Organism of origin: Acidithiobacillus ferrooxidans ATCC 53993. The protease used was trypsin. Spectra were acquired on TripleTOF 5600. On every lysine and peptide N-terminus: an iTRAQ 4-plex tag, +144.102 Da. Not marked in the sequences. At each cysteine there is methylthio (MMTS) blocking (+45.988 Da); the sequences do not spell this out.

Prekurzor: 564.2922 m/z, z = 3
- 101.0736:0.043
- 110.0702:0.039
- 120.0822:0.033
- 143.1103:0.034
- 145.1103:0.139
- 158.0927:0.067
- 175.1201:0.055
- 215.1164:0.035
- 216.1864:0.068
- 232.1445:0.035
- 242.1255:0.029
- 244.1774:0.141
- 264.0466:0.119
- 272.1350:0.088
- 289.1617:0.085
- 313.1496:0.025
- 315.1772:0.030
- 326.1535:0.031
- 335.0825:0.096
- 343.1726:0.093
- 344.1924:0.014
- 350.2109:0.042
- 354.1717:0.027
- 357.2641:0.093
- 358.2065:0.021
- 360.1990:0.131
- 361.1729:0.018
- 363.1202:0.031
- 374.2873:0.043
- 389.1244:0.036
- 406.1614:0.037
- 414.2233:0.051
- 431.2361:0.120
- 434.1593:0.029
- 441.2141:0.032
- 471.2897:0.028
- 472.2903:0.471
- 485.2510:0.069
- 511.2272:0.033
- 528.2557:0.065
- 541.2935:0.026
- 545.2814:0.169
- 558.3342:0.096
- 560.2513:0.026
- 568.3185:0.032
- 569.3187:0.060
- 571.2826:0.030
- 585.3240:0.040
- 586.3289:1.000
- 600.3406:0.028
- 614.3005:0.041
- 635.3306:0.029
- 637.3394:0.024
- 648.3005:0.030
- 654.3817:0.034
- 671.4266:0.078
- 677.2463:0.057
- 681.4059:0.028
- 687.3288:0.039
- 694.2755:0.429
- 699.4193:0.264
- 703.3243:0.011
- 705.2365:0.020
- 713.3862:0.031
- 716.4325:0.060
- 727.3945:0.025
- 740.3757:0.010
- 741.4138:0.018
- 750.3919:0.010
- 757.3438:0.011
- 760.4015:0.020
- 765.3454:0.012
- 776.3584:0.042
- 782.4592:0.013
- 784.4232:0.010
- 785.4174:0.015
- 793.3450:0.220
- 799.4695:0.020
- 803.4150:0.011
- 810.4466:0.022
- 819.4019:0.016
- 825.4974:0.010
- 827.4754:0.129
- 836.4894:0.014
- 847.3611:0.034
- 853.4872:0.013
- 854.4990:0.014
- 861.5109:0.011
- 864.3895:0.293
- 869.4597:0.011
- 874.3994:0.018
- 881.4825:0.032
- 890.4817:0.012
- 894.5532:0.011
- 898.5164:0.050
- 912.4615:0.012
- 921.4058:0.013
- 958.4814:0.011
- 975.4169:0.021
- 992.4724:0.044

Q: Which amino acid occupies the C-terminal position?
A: Arginine (R).

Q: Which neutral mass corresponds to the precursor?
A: First m/z − 1.00728, then × 3: 1689.855 Da.

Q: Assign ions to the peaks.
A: 175.1201 y1 +R, 232.1445 y2 +G, 289.1617 y3 +G, 360.1990 y4 +A, 431.2361 y5 +A, 545.2814 y6 +N, 694.2755 y7 +C, 793.3450 y8 +V, 864.3895 y9 +A, 244.1774 b1 +V, 357.2641 b2 +L, 472.2903 b3 +D, 586.3289 b4 +N, 699.4193 b5 +L, 827.4754 b6 +Q, 898.5164 b7 +A, 158.0927 y1-NH3, 215.1164 y2-NH3, 272.1350 y3-NH3, 343.1726 y4-NH3, 528.2557 y6-NH3, 677.2463 y7-NH3, 847.3611 y9-NH3, 975.4169 y10-NH3, 568.3185 b4-H2O, 681.4059 b5-H2O, 810.4466 b6-NH3, 881.4825 b7-NH3, 216.1864 a1, 558.3342 a4, 671.4266 a5, 264.0466 CN internal, 335.0825 CNA internal, 145.1103 whole tag

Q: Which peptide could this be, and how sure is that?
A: VLDNLQAVCNAAGGR (99%)